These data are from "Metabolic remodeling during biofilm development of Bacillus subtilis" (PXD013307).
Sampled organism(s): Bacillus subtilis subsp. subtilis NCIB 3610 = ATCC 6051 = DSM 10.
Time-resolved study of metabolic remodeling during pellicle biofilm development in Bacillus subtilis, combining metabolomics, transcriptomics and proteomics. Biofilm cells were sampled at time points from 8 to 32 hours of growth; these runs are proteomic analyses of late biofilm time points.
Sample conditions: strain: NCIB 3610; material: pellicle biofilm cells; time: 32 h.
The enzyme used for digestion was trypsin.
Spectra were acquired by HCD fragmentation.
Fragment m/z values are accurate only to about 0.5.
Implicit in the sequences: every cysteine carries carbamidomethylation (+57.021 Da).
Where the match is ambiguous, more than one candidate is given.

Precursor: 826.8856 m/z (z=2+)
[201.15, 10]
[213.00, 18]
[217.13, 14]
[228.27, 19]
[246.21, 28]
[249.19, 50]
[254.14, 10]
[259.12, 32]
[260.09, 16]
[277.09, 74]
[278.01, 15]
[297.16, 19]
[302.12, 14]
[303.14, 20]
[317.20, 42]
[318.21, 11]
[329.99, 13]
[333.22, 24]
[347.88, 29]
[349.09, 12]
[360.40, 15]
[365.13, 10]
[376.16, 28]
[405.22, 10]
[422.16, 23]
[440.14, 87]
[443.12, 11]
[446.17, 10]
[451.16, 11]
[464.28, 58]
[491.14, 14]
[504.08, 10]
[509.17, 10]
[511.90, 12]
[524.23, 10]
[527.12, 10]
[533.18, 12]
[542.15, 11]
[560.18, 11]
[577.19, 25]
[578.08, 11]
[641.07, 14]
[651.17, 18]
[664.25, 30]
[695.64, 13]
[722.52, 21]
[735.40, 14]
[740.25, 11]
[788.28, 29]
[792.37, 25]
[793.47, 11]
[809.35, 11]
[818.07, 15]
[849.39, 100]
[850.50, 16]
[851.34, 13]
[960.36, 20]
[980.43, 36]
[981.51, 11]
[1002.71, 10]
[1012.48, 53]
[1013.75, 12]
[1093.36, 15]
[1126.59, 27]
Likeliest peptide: M[+15.9949]EYSNYGGASLFGLK (prob. 99%)
Elemental formula: C74H109N17O24S | Calculated mass: 1651.7552 Da | Intensity explained: 52% | Bonds covered: 11 of 14 | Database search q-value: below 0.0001 | Protein match: Phosphate acyltransferase (plsX, P71018) | Precursor neutral mass: 1651.757 Da
Annotated peaks:
* 249.19 = a2
* 259.12 = b2-H2O
* 277.09 = b2
* 317.20 = y3
* 422.16 = b3-H2O
* 440.14 = b3
* 464.28 = y4
* 509.17 = b4-H2O
* 527.12 = b4
* 577.19 = y5
* 578.08 = y5 M+1
* 641.07 = b5
* 664.25 = y6
* 735.40 = y7
* 792.37 = y8
* 793.47 = y8 M+1
* 818.07 = precursor-H2O^2+
* 849.39 = y9
* 850.50 = y9 M+1
* 1012.48 = y10
* 1126.59 = y11